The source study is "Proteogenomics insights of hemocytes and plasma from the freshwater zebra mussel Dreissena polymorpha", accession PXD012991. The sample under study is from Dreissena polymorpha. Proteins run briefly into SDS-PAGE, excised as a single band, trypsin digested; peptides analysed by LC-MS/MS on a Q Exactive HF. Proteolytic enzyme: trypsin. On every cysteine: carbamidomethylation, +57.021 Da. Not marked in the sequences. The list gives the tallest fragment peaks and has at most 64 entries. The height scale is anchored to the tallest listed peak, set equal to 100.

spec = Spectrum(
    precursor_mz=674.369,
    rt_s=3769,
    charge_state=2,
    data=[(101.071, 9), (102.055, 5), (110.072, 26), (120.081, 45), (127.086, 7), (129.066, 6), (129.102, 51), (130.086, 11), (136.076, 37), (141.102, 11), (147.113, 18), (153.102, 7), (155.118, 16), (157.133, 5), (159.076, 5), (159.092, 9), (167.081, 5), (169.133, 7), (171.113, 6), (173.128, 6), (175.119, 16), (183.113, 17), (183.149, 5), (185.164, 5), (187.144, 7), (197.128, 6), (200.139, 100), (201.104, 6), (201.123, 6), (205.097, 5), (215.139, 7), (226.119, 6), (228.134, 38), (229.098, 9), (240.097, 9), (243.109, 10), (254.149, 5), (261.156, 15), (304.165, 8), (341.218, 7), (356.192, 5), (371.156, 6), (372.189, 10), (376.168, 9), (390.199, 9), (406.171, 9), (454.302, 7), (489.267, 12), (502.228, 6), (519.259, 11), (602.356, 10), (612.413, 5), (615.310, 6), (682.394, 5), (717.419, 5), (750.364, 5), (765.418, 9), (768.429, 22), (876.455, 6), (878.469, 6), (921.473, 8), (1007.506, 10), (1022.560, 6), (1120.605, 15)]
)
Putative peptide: NILNQYLVENK
Chance of being right: 99%
Close rivals: none close
PTMs: none
Matched intensity: 51%
Bond coverage: 8 of 10
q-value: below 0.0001
From protein: Translocon-associated protein subunit beta (DPMN_114027, A0A9D4KIL4)
Residues: 33-43
Organism: Dreissena polymorpha
Observed mass: 1346.723 Da
Order not shown by the fragments: N1-I2, N4-Q5
Assigned peaks:
a2 200.139
y1-18 129.102
b2 228.134
immonium Y 136.076
y1 147.113
y2 261.156
y9 1120.605
y4 489.267
y1-17 130.086
internal LNQY 519.259
y5 602.356
y3-18 372.189
y8 1007.506
y6 765.418
y3 390.199
immonium Q 101.071
internal NQY 406.171
b3 341.218
y7-17 876.455
internal LNQ 356.192
immonium E 102.055